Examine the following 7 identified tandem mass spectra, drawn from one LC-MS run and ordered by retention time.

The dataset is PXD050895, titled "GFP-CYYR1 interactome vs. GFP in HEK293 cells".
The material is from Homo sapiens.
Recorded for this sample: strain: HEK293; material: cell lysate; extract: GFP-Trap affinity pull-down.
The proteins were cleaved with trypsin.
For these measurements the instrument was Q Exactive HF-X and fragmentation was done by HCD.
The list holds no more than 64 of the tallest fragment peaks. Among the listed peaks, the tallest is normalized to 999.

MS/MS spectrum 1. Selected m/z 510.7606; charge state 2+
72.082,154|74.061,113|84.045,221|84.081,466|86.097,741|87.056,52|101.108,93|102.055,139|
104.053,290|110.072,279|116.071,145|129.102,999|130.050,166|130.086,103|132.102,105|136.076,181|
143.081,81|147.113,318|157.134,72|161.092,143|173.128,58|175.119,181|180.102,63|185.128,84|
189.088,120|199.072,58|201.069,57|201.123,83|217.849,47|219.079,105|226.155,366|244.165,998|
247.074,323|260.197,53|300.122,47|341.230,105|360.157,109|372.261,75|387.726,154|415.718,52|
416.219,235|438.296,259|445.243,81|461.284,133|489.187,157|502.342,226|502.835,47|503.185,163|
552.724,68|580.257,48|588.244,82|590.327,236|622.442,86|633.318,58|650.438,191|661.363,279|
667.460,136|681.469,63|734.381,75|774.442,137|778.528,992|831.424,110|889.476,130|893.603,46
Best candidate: MDLAESAKR
Assignment confidence: very high
Other possibilities: -
Chemical formula: C41H73N13O15S
Matched intensity: 32%
Bonds covered: 6 of 8
Protein: Elongator complex protein 4 (ELP4, Q96EB1)
Position in protein: 399-407
Taxon: Homo sapiens
Fragment ions:
m/z 86.097: L/I immonium
m/z 84.081: K-NH3 immonium
m/z 247.074: b2
m/z 104.053: M immonium
m/z 661.363: y6
m/z 590.327: y5
m/z 84.045: E-H2O immonium
m/z 175.119: y1
m/z 387.726: y7(2+)
m/z 102.055: E immonium
m/z 774.442: y7
m/z 461.284: y4
m/z 889.476: y8
m/z 360.157: b3
m/z 219.079: a2
m/z 101.108: K immonium
m/z 445.243: y8(2+)

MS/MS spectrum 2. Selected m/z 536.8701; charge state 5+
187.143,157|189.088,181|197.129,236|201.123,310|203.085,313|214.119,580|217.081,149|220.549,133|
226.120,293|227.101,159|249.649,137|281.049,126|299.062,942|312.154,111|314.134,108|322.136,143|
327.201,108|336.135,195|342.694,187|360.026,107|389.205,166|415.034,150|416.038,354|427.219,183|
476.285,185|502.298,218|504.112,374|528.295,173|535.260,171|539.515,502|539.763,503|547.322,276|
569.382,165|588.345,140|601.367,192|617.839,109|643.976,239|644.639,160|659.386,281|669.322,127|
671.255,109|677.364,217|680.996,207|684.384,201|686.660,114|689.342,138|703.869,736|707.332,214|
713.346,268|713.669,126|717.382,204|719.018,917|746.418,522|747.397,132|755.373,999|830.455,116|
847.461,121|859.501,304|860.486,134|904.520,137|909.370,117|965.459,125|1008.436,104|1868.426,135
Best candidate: LSEPVPQTNAHESKEWYHASLTR
Assignment confidence: high
Other possibilities: -
Chemical formula: C118H178N34O38
Matched intensity: 19%
Bonds covered: 9 of 22
Protein: 1-phosphatidylinositol 4,5-bisphosphate phosphodiesterase gamma-1 (PLCG1, P19174)
Position in protein: 653-675
Taxon: Homo sapiens
Fragment ions:
m/z 719.018: y18(3+)
m/z 201.123: b2
m/z 547.322: y5
m/z 643.976: y16(3+)
m/z 684.384: y6
m/z 342.694: y6(2+)
m/z 476.285: y4
m/z 427.219: b4
m/z 689.342: y11(2+)
m/z 965.459: y16(2+)
m/z 686.660: y17(3+)
m/z 312.154: b3-H2O

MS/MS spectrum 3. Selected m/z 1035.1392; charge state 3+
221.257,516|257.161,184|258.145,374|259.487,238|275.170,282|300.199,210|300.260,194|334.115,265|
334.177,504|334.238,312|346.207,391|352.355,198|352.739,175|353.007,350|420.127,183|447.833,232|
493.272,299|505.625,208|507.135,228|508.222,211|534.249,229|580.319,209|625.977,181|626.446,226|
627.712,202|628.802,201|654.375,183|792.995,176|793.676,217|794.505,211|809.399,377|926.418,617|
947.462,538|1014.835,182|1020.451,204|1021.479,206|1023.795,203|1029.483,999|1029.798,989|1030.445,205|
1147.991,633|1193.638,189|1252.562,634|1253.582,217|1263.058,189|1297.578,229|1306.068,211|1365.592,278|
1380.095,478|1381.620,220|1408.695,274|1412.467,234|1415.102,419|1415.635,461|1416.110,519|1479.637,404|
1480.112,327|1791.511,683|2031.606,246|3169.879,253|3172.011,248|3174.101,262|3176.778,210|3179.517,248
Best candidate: SRTSSFTEQLDEGTPNRESGDTQSFAQK
Assignment confidence: high
Other possibilities: -
Chemical formula: C127H199N39O52
Matched intensity: 34%
Bonds covered: 8 of 27
Protein: Golgin subfamily A member 4 (GOLGA4, Q13439)
Position in protein: 37-64
Taxon: Homo sapiens
Fragment ions:
m/z 1029.483: p-NH3(3+)
m/z 1252.562: b11
m/z 1147.991: b21(2+)
m/z 926.418: y17(2+)
m/z 1380.095: y25(2+)
m/z 1415.102: b26(2+)
m/z 346.207: y3
m/z 809.399: y7
m/z 258.145: y2-NH3
m/z 493.272: y4
m/z 275.170: y2
m/z 1297.578: b24-NH3(2+)
m/z 1381.620: b12
m/z 1253.582: b23-H2O(2+)
m/z 1306.068: b24(2+)
m/z 580.319: y5
m/z 257.161: y2-H2O

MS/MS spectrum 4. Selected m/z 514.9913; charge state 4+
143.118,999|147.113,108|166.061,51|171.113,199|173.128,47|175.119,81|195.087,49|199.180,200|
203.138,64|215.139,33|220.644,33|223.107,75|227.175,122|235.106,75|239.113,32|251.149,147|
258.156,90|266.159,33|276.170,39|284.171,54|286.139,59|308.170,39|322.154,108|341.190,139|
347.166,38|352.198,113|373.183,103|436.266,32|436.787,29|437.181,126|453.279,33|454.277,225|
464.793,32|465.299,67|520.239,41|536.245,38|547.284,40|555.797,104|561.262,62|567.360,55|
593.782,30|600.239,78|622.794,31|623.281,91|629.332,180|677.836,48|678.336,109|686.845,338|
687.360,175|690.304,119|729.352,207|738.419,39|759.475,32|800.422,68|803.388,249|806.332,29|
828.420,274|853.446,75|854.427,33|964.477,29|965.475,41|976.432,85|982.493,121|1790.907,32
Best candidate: IHTPMEYKGELASYDM[Oxidation]R
Assignment confidence: high
Other possibilities: -
Chemical formula: C89H137N23O29S2
Matched intensity: 19%
Bonds covered: 7 of 16
Protein: Isocitrate dehydrogenase [NAD] subunit beta, mitochondrial (IDH3B, O43837)
Position in protein: 115-131
Taxon: Homo sapiens
Fragment ions:
m/z 729.352: b13(2+)
m/z 251.149: b2
m/z 437.181: y3
m/z 352.198: b3
m/z 322.154: y2
m/z 373.183: y3-CH4SO
m/z 623.281: y5-CH4SO
m/z 258.156: y2-CH4SO
m/z 175.119: y1
m/z 600.239: y4
m/z 536.245: y4-CH4SO
m/z 593.782: b10(2+)

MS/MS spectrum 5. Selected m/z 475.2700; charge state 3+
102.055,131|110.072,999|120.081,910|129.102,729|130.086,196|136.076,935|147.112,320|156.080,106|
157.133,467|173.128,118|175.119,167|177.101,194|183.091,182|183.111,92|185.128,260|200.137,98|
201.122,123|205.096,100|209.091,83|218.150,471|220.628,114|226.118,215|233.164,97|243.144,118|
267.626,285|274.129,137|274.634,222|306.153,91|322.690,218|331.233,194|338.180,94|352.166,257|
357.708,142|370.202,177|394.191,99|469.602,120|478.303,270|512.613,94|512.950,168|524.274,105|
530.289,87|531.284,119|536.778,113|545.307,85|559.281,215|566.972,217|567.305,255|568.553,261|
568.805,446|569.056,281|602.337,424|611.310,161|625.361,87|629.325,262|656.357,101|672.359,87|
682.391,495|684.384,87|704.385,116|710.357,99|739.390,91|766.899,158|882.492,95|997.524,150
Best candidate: LANKDSIGFFIAK
Assignment confidence: very high
Other possibilities: -
Chemical formula: C67H106N16O18
Matched intensity: 37%
Bonds covered: 8 of 12
Protein: tRNA (cytosine(72)-C(5))-methyltransferase NSUN6 (NSUN6, Q8TEA1)
Position in protein: 450-462
Taxon: Homo sapiens
Fragment ions:
m/z 120.081: F immonium
m/z 129.102: y1-H2O
m/z 682.391: y6
m/z 218.150: y2
m/z 157.133: a2
m/z 147.112: y1
m/z 478.303: y4
m/z 629.325: b6
m/z 185.128: b2
m/z 352.166: internal GFF
m/z 130.086: y1-NH3
m/z 331.233: y3
m/z 611.310: b6-H2O
m/z 997.524: y9
m/z 201.122: y2-NH3
m/z 200.137: y2-H2O

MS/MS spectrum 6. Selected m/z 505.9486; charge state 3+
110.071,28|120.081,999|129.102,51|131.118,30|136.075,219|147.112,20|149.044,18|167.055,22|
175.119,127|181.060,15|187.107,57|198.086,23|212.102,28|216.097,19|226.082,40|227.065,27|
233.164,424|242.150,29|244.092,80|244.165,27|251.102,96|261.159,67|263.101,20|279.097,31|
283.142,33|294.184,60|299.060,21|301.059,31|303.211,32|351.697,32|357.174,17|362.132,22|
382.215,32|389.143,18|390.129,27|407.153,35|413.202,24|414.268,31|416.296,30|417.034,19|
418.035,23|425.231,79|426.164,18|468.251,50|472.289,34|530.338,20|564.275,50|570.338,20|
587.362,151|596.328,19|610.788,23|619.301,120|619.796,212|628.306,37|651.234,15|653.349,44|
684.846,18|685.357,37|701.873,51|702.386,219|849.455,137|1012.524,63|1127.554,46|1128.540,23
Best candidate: LPNYFVRPDLGPK
Assignment confidence: very high
Other possibilities: -
Chemical formula: C72H110N18O18
Matched intensity: 35%
Bonds covered: 6 of 12
Protein: Lysine-specific demethylase 3A (KDM3A, Q9Y4C1)
Position in protein: 1087-1099
Taxon: Homo sapiens
Fragment ions:
m/z 120.081: F immonium
m/z 136.075: Y immonium
m/z 129.102: y1-H2O
m/z 701.873: y12(2+)
m/z 468.251: y12(3+)
m/z 653.349: y11(2+)
m/z 685.357: b12(2+)
m/z 414.268: y4
m/z 244.165: y2
m/z 147.112: y1
m/z 596.328: y10(2+)
Further peaks fit a co-eluting peptide: FLQDYFDGNLKR (3+, m/z 505.92): y1 175.119, b2 261.159, y2 303.211, y3 416.296, y4 530.338, y5 587.362, y6 702.386, y7 849.455

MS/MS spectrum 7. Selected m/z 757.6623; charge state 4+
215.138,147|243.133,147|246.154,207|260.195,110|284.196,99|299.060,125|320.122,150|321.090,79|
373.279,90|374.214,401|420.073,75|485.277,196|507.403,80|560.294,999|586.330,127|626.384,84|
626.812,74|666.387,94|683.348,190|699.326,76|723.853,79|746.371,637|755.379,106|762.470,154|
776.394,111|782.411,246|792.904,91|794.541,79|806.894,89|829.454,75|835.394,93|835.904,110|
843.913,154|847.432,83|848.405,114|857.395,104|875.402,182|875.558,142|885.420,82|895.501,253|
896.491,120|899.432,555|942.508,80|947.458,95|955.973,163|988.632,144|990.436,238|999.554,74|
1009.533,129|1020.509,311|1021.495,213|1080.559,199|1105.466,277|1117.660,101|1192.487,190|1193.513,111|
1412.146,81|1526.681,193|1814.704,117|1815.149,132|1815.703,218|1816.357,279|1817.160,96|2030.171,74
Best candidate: TLEGGRKPLHYAADCGQLEILEFLLLK
Assignment confidence: high
Other possibilities: -
Chemical formula: C138H223N35O39S
Matched intensity: 18%
Bonds covered: 10 of 26
Protein: Myotrophin (MTPN, P58546)
Position in protein: 31-57
Taxon: Homo sapiens
Fragment ions:
m/z 899.432: b17(2+)
m/z 955.973: b18(2+)
m/z 762.470: y6
m/z 215.138: b2
m/z 988.632: y8
m/z 875.558: y7
m/z 835.904: b16(2+) M+1
m/z 260.195: y2
m/z 947.458: b18-NH3(2+)
m/z 835.394: b16(2+)
m/z 373.279: y3
m/z 806.894: b15(2+)